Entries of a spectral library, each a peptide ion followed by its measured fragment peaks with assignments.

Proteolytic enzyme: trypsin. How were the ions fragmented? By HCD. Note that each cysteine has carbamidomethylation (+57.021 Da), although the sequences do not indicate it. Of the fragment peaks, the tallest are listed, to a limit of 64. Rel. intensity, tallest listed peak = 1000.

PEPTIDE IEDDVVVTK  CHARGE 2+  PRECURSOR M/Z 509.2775
102.055 (75)[Imm-E] 110.071 (33) 129.102 (100)[y1-H2O] 147.113 (90)[y1]
148.506 (51) 157.133 (649) 173.092 (46) 175.119 (106)
178.319 (233) 185.128 (720) 185.165 (34) 197.128 (64)
201.087 (105) 201.123 (57) 213.160 (34) 215.139 (595)[a2]
225.123 (57)[b2-H2O] 230.113 (33) 230.150 (39)[y2-H2O] 232.140 (73)
242.150 (45) 243.134 (327)[b2] 248.160 (190)[y2] 262.151 (78)
286.176 (42) 295.666 (34) 296.197 (31) 314.171 (503)
330.129 (150)[internal DDV] 347.229 (189)[y3] 373.183 (35) 390.209 (125)
413.239 (85)[internal DVVV] 418.205 (59) 427.255 (66) 429.198 (207)[internal DDVV]
441.160 (36) 444.223 (55)[y8-NH3 2+] 446.297 (133)[y4] 459.171 (77)[internal EDDV]
474.231 (50) 491.257 (726) 528.266 (46) 545.365 (110)[y5]
550.266 (37) 558.240 (83) 588.308 (65) 590.325 (916)
649.334 (32) 657.306 (35) 660.392 (103)[y6] 689.338 (42)
703.335 (86) 703.409 (645) 713.393 (62) 775.418 (701)[y7]
777.391 (98) 814.440 (91) 832.381 (95) 832.451 (1000)
885.479 (37) 886.453 (82)[y8-H2O] 903.488 (607) 904.463 (522)[y8]
Estimated confidence: 0.99

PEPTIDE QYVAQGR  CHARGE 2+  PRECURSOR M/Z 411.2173
101.071 (151)[a1] 104.053 (88) 110.071 (310) 113.071 (125)
129.102 (94) 131.081 (167) 136.076 (129)[Imm-Y] 141.066 (86)
158.092 (90)[y1-NH3] 159.076 (79) 169.097 (59) 171.113 (44)[internal VA]
172.108 (97)[internal AQ-CO] 175.119 (400)[y1] 200.103 (54)[internal AQ] 202.086 (42)
209.140 (72) 215.114 (49)[y2-NH3] 220.119 (54) 221.103 (50)
232.140 (187)[y2] 237.135 (76) 246.124 (493) 246.156 (63)
247.108 (345) 249.098 (83) 258.098 (52) 264.134 (175)[a2]
266.125 (43) 267.133 (56) 274.118 (256)[b2-H2O] 275.102 (47)[b2-NH3]
307.661 (57) 316.667 (117) 326.182 (254) 343.173 (85)[y3-NH3]
343.209 (638) 346.176 (50) 360.199 (278)[y3] 372.183 (86)
374.171 (88)[b3-NH3] 386.157 (105) 396.199 (88) 402.211 (501)[precursor-H2O 2+]
403.184 (46) 406.183 (47) 406.216 (142) 414.210 (80)[y4-NH3]
424.194 (56) 431.236 (1000)[y4] 457.227 (48) 474.249 (276)
474.745 (77) 515.247 (42) 529.769 (52) 530.304 (890)[y5]
531.271 (46) 533.257 (134) 543.242 (50) 561.253 (171)
575.297 (693) 674.365 (326) 693.367 (128)[y6] 811.423 (244)
Estimated confidence: 0.99

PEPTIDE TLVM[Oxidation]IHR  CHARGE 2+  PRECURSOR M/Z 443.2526
110.071 (239)[Imm-H] 120.081 (27) 127.086 (38) 129.102 (167)
130.086 (82) 133.061 (31) 136.075 (111) 141.065 (26)
141.102 (35) 143.118 (92) 147.113 (117) 148.508 (44)
155.081 (36) 169.097 (151) 171.112 (31) 171.149 (162)
175.119 (134)[y1] 178.317 (181) 185.165 (27) 186.123 (63)
187.144 (287)[a2] 197.092 (116) 199.144 (59) 214.118 (164)
215.139 (73)[b2] 241.119 (61) 246.181 (37) 255.116 (32)
256.165 (36) 274.187 (81) 284.123 (31) 288.203 (34)
301.129 (39) 304.187 (34)[y5-CH4SO 2+] 312.178 (33)[y2] 336.186 (55)[y5 2+]
336.687 (498) 354.155 (48) 362.164 (48) 372.167 (36)
376.682 (59) 382.835 (33) 389.250 (80) 392.728 (27)[y6 2+]
400.161 (26) 425.261 (52)[y3] 447.219 (35) 454.188 (36)
454.521 (42) 454.856 (35) 478.204 (37) 508.299 (94)[y4-CH4SO]
509.225 (57) 518.257 (103) 518.292 (89) 559.320 (31)
572.297 (59)[y4] 575.314 (325) 607.367 (149)[y5-CH4SO] 671.365 (131)[y5]
672.367 (1000) 688.361 (253) 787.427 (43) 797.377 (37)
Estimated confidence: 0.99